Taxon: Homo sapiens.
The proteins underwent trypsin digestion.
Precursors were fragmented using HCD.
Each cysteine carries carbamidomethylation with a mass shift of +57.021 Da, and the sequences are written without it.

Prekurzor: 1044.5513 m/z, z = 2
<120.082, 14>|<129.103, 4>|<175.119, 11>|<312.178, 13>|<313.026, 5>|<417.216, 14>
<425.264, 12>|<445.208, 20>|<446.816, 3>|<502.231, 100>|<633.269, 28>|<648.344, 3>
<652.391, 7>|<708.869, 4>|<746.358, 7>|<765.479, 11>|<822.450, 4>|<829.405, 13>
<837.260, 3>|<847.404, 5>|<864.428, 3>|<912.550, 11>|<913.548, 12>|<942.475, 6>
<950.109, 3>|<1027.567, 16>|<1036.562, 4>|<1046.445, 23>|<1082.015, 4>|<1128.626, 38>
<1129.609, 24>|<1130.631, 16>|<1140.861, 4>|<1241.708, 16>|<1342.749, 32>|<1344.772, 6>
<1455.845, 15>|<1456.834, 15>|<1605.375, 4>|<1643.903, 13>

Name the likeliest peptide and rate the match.
(-17.03)-QSFVGMLTITDFINILHR (firm, 99%)

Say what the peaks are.
120.082 = imm F, 175.119 = y1, 312.178 = y2, 417.216 = a4, 425.264 = y3, 445.208 = b4, 502.231 = b5, 633.269 = b6, 652.391 = y5, 746.358 = b7, 765.479 = y6, 822.450 = y14²⁺, 829.405 = b8-H2O, 847.404 = b8, 912.550 = y7, 913.548 = y7 isotope, 942.475 = b9-H2O, 1027.567 = y8, 1128.626 = y9, 1241.708 = y10, 1342.749 = y11, 1455.845 = y12, 1643.903 = y14

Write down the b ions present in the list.
b4, b5, b6, b7 and b8.

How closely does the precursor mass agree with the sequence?
By calculation the m/z is 1044.5510, which means an error of +0.3 ppm.

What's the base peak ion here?
mz=502.231; ion=b5; description=the first 5 residues (QSFVG), charge 1+

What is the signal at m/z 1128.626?
At m/z 1128.626 the ion is y9, which denotes the last 9 residues (TDFINILHR), charge 1+.